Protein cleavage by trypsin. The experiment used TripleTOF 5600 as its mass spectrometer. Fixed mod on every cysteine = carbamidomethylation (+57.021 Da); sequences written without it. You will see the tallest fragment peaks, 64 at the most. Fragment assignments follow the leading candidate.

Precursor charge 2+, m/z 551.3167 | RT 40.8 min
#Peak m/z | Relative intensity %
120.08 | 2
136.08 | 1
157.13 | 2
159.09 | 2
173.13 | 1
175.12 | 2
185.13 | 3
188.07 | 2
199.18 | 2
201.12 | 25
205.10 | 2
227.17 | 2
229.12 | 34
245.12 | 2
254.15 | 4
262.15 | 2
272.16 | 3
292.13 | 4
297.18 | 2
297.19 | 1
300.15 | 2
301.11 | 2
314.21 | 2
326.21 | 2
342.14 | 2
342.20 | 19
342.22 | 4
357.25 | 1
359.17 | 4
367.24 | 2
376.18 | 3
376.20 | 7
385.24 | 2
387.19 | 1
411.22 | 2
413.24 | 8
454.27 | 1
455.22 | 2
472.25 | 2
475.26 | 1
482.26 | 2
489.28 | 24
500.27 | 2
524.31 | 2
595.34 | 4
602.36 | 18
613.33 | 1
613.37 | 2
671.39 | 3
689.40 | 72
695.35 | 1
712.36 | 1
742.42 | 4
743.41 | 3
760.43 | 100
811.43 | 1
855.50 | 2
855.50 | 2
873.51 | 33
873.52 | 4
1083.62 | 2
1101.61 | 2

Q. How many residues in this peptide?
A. Peptide length = 10 residues.

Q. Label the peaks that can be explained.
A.
| m/z | ion |
|---|---|
| 157.13 | int. LA-28 |
| 175.12 | y(1) |
| 185.13 | int. LA |
| 199.18 | int. LL-28 |
| 201.12 | a(2) |
| 227.17 | int. LL |
| 229.12 | b(2) |
| 245.12 | y(2)-17 |
| 254.15 | int. LAS-18 |
| 262.15 | y(2) |
| 272.16 | int. LAS |
| 314.21 | a(3) |
| 342.20 | b(3) |
| 359.17 | y(3)-17 |
| 376.20 | y(3) |
| 385.24 | a(4) |
| 413.24 | b(4) |
| 472.25 | y(4)-17 |
| 482.26 | b(5)-18 |
| 489.28 | y(4) |
| 500.27 | b(5) |
| 595.34 | b(6)-18 |
| 602.36 | y(5) |
| 671.39 | y(6)-18 |
| 689.40 | y(6) |
| 742.42 | y(7)-18 |
| 743.41 | y(7)-17 |
| 760.43 | y(7) |
| 855.50 | y(8)-18 |
| 873.51 | y(8) |

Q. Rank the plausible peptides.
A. DLLASLINSR (99%)